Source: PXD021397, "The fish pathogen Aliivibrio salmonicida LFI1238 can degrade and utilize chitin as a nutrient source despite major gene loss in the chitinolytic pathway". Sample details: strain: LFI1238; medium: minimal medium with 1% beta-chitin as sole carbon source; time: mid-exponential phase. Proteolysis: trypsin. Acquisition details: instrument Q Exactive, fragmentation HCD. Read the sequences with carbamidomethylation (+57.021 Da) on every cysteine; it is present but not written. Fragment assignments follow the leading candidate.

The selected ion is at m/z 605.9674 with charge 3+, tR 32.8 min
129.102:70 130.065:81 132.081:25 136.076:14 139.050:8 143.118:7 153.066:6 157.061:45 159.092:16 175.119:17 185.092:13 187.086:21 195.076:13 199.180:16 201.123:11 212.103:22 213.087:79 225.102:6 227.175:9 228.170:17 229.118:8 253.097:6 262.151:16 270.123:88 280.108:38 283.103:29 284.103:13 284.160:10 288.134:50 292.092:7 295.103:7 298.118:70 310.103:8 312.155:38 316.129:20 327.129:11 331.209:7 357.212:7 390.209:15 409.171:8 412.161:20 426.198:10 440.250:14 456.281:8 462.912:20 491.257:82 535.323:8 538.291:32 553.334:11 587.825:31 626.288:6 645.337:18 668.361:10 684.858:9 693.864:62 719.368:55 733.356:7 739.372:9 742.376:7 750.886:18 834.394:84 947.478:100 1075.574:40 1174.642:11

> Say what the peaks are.
175.119: y(1) +R; 262.151: y(2) +S; 390.209: y(3) +Q; 491.257: y(4) +T; 719.368: y(6) +LD; 834.394: y(7) +D; 947.478: y(8) +L; 1075.574: y(9) +K; 538.291: y(9) 2+; 1174.642: y(10) +V; 587.825: y(10) 2+; 645.337: y(11) 2+ +D; 693.864: y(12) 2+ +P; 462.912: y(12) 3+; 750.886: y(13) 2+ +N; 316.129: b(2) +EW; 684.858: y(12)-H2O 2+; 742.376: y(13)-NH3 2+; 298.118: b(2)-H2O; 412.161: b(3)-H2O; 288.134: a(2); 185.092: internal-PD-CO; 201.123: internal-LD-CO; 212.103: internal-NP; 213.087: internal-PD; 228.170: internal-VK; 229.118: internal-LD; 312.155: internal-PDV; 327.129: internal-NPD; 357.212: internal-KLD; 426.198: internal-NPDV; 440.250: internal-PDVK; 456.281: internal-DVKL; 553.334: internal-PDVKL; 668.361: internal-PDVKLD; 159.092: imm(W)

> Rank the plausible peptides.
EWNPDVKLDLDTQSR, firm, 99%